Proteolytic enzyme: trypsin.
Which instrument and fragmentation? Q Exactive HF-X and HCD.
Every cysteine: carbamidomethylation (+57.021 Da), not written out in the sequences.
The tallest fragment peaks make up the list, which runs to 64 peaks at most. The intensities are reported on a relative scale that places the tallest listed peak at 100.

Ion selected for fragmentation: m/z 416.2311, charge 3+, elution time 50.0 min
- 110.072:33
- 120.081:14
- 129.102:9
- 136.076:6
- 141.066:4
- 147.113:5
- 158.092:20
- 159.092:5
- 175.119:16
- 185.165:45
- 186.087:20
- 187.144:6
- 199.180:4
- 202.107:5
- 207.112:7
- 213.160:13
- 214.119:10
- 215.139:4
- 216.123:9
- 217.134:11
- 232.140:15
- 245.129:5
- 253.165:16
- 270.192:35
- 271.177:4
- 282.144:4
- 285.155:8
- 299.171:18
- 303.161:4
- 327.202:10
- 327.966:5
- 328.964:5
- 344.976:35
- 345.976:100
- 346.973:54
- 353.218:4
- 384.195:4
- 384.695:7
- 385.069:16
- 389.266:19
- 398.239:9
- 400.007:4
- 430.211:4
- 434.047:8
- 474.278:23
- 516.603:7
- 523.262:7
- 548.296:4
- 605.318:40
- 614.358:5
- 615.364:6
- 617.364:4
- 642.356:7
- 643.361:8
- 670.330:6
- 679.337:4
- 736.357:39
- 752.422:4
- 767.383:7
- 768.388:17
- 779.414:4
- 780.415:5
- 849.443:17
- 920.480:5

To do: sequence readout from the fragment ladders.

The neutral mass of the precursor (m/z 416.2311, 3+) is 1245.671 Da.

The y series goes from the C-terminus, and its starting value is water plus a proton (19.018):
y1 175.119: +156.101 = R
y2 232.140: +57.021 = G
y? 474.278: +242.138 = perhaps E + L/I, or K + N (order unknown)
y? 605.318: +131.040 = M
y? 736.357: +131.039 = M
y? 849.443: +113.086 = L/I
y? 920.480: +71.037 = A
Last y ion to whole peptide (MH+): 326.20 = a stretch that the mass alone does not identify

b series from the N-terminal end, starting value H+ (1.007):
b2 213.160: +212.153 = perhaps L/I + V (order unknown)
b3 327.202: +114.042 = N
b4 398.239: +71.037 = A

From these steps alone: [212.153 Da]NALMM[242.138 Da]GR. Any L could be I.

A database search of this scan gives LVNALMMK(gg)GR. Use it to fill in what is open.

LV accounts for the 212.153 gap (calc. 212.152).
K(gg) accounts for the 242.138 gap (calc. 242.138).
The whole peptide comes to 1245.669 Da, against 1245.671 measured.

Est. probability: 0.99
Annotated peaks: 158.092 -> y1-NH3, 175.119 -> y1, 185.165 -> a2, 213.160 -> b2, 232.140 -> y2, 285.155 -> int VNA, 299.171 -> int NAL, 303.161 -> y4²⁺, 327.202 -> b3, 398.239 -> b4, 430.211 -> int NALM, 474.278 -> y3, 605.318 -> y4, 736.357 -> y5, 849.443 -> y6, 920.480 -> y7
Looks chimeric with: ISRPTSLHPFNAYR, charge 4, m/z 415.47; its peaks: 523.262 -> y4, 642.356 -> b6, 670.330 -> y5, 767.383 -> y6